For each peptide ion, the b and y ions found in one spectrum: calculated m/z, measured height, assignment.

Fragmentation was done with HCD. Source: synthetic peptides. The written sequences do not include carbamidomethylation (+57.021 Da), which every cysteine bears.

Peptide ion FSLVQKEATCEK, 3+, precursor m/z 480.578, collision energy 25
147.113/1 "y(1)+"
235.108/17 "b(2)+"
348.192/2 "b(3)+"
352.211/1 "b(6)++"
416.732/2 "b(7)++"
433.208/3 "y(7)++"
436.186/2 "y(3)+"
447.260/2 "b(4)+"
452.250/1 "b(8)++"
497.237/10 "y(8)++"
537.234/6 "y(4)+"
546.771/35 "y(9)++"
575.319/1 "b(5)+"
582.790/1 "b(10)++"
603.313/86 "y(10)++"
608.271/9 "y(5)+"
646.829/100 "y(11)++"
737.313/9 "y(6)+"
865.408/8 "y(7)+"
993.467/4 "y(8)+"
1092.535/1 "y(9)+"

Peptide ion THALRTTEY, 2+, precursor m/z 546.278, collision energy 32
182.081/7 "y(1)+"
212.121/1 "b(4)++"
239.114/56 "b(2)+"
290.172/1 "b(5)++"
310.151/11 "b(3)+"
311.124/1 "y(2)+"
340.696/2 "b(6)++"
391.219/4 "b(7)++"
412.171/1 "y(3)+"
423.235/1 "b(4)+"
455.741/12 "b(8)++"
495.754/44 "y(8)++"
513.219/1 "y(4)+"
579.336/2 "b(5)+"
669.320/5 "y(5)+"
680.384/1 "b(6)+"
781.432/2 "b(7)+"
782.404/22 "y(6)+"
853.441/100 "y(7)+"
910.474/6 "b(8)+"
990.500/2 "y(8)+"

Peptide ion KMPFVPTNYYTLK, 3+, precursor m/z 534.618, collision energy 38
147.113/74 "y(1)+"
260.143/29 "b(2)+"
260.197/54 "y(2)+"
357.195/14 "b(3)+"
361.245/90 "y(3)+"
500.261/32 "y(8)++"
504.264/100 "b(4)+"
524.308/78 "y(4)+"
603.332/73 "b(5)+"
687.371/50 "y(5)+"
801.414/73 "y(6)+"
902.462/74 "y(7)+"
999.515/50 "y(8)+"

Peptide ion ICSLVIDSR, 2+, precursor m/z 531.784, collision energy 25
175.119/1 "y(1)+"
262.151/21 "y(2)+"
274.122/48 "b(2)+"
295.169/1 "y(5)++"
351.711/1 "y(6)++"
361.154/13 "b(3)+"
377.178/8 "y(3)+"
395.227/1 "y(7)++"
474.238/5 "b(4)+"
475.242/22 "y(8)++"
490.262/24 "y(4)+"
573.307/6 "b(5)+"
589.330/28 "y(5)+"
686.391/1 "b(6)+"
702.414/16 "y(6)+"
789.446/100 "y(7)+"
801.417/2 "b(7)+"
949.477/19 "y(8)+"

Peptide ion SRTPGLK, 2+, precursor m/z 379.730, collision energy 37
147.113/41 "y(1)+"
221.624/1 "b(4)++"
244.140/21 "b(2)+"
250.135/1 "b(5)++"
260.197/5 "y(2)+"
336.214/1 "y(6)++"
345.188/28 "b(3)+"
414.271/4 "y(4)+"
499.262/100 "b(5)+"
515.319/2 "y(5)+"
612.346/9 "b(6)+"

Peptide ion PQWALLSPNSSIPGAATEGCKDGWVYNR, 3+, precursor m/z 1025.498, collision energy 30
175.119/10 "y(1)+"
226.119/100 "b(2)+"
289.162/5 "y(2)+"
412.198/43 "b(3)+"
452.225/15 "y(3)+"
483.235/67 "b(4)+"
551.294/11 "y(4)+"
596.319/39 "b(5)+"
627.788/3 "y(10)++"
709.403/23 "b(6)+"
737.373/3 "y(5)+"
742.833/4 "y(12)++"
794.394/56 "y(6)+"
796.435/18 "b(7)+"
813.870/2 "y(14)++"
842.381/4 "y(15)++"
890.907/76 "y(16)++"
909.421/12 "y(7)+"
947.449/6 "y(17)++"
990.965/2 "y(18)++"
1007.531/1 "b(9)+"
1034.481/4 "y(19)++"
1037.516/5 "y(8)+"
1091.503/2 "y(20)++"
1140.029/17 "y(21)++"
1181.595/3 "b(11)+"
1183.545/12 "y(22)++"
1197.547/3 "y(9)+"
1240.087/4 "y(23)++"
1254.568/15 "y(10)+"
1294.679/2 "b(12)+"
1296.629/3 "y(24)++"
1332.148/1 "y(25)++"
1383.611/6 "y(11)+"
1425.187/1 "y(26)++"
1484.659/7 "y(12)+"
1555.696/7 "y(13)+"
1626.733/1 "y(14)+"
1683.754/5 "y(15)+"
1780.807/55 "y(16)+"
1893.891/1 "y(17)+"
1980.923/1 "y(18)+"